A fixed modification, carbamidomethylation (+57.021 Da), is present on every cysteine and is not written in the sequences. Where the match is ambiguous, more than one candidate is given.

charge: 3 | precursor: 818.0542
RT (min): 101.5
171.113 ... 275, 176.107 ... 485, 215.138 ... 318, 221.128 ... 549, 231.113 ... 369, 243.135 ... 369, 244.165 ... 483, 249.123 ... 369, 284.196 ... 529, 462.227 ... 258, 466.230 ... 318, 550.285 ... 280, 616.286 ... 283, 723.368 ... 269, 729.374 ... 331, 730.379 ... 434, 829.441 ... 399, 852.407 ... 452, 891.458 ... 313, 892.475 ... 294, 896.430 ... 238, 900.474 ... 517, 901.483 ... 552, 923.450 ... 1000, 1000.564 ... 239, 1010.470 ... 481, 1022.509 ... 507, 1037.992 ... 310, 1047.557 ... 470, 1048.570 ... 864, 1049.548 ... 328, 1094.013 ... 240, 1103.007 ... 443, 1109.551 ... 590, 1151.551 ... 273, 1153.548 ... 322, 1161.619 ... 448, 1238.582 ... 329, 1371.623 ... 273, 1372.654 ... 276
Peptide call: FTEGAFKNWGYEVAEKEFGDK (good, 90%)
Modifications: none
Precursor error: +1.0 ppm
Matched intensity: 32%
Bond coverage: 9 of 20
Protein match: Isocitrate dehydrogenase [NADP] (BATR1942_12350, A0ABM5M049)
Identified fragments:
171.113 ... 275 ?, 176.107 ... 485 ?, 215.138 ... 318 ?, 221.128 ... 549 a2, 231.113 ... 369 b2-H2O, 243.135 ... 369 ?, 244.165 ... 483 ?, 249.123 ... 369 b2, 284.196 ... 529 ?, 462.227 ... 258 y8²⁺, 466.230 ... 318 y4, 550.285 ... 280 ?, 616.286 ... 283 ?, 723.368 ... 269 y6, 729.374 ... 331 ?, 730.379 ... 434 ?, 829.441 ... 399 ?, 852.407 ... 452 y7, 891.458 ... 313 ?, 892.475 ... 294 ?, 896.430 ... 238 ?, 900.474 ... 517 ?, 901.483 ... 552 ?, 923.450 ... 1000 y8, 1000.564 ... 239 ?, 1010.470 ... 481 ?, 1022.509 ... 507 y9, 1037.992 ... 310 y18²⁺, 1047.557 ... 470 ?, 1048.570 ... 864 ?, 1049.548 ... 328 ?, 1094.013 ... 240 y19-NH3²⁺, 1103.007 ... 443 ?, 1109.551 ... 590 ?, 1151.551 ... 273 y10, 1153.548 ... 322 ?, 1161.619 ... 448 ?, 1238.582 ... 329 ?, 1371.623 ... 273 y12, 1372.654 ... 276 ?

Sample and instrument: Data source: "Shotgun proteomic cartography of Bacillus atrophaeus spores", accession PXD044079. Sample from Bacillus atrophaeus ATCC 9372. Sample conditions: strain: ATCC 9372; material: spores; extract: SDS-PAGE single band, trypsin digest. The proteins underwent trypsin digestion. MS instrument: Q Exactive HF.